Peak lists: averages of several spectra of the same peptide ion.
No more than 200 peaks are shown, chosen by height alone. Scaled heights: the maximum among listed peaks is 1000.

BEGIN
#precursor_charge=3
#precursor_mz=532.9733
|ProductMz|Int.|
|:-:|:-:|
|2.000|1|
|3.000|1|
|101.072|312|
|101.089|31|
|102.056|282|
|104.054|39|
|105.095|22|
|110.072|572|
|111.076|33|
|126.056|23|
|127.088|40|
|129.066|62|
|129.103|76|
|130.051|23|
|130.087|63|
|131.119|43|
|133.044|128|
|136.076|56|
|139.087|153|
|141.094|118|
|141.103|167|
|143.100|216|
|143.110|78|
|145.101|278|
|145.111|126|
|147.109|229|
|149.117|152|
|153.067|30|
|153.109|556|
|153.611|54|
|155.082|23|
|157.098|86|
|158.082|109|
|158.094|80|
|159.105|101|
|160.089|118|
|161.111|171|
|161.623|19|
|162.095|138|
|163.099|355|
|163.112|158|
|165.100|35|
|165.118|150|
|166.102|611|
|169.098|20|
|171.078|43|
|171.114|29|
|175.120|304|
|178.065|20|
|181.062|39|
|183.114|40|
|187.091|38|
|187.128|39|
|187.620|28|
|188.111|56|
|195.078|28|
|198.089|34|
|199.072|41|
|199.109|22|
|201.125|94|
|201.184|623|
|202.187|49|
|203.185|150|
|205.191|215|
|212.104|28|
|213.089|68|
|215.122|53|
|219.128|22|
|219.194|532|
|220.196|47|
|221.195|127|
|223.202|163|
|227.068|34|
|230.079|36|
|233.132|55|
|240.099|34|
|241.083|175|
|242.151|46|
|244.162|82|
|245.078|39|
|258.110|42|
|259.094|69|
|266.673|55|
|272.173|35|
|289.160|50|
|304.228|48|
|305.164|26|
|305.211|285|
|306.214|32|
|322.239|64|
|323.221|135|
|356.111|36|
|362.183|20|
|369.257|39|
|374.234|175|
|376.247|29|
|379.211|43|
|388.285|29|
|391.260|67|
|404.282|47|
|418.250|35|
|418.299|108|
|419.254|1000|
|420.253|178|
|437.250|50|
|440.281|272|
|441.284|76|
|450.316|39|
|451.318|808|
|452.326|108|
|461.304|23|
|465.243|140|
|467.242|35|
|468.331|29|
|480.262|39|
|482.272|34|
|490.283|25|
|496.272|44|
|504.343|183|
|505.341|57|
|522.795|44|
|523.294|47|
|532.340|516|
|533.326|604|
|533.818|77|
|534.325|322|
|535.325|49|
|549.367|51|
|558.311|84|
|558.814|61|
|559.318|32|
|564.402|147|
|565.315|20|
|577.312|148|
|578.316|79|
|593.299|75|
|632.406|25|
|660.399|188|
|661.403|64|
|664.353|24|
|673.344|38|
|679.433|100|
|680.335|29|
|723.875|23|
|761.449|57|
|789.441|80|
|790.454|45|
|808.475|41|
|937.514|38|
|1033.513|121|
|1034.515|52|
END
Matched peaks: 101.072: immonium Q | 102.056: immonium E | 305.211: intact tag | 306.214: intact tag 13C | 391.260: a1 | 419.254: b1 | 420.253: b1 13C | 451.318: y1 | 452.326: y1 13C | 504.343: a2 | 505.341: a2 13C | 564.402: y2 | 632.406: a3 | 660.399: b3 | 661.403: b3 13C | 679.433: y3 | 761.449: a4 | 789.441: b4 | 790.454: y4-H2O | 808.475: y4 | 937.514: y5 | 1033.513: b6 | 1034.515: b6 13C
Plausible peptides: {"(itraq8)-NLQEEDIK(itraq8)": "secure, 99%"}
Elemental formula: C55[13C]14H117N17[15N]2O23 | Share of listed intensity explained: 24% | Bonds covered: 6 of 7

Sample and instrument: Species sampled: Escherichia coli. MS2 fragmentation method: HCD.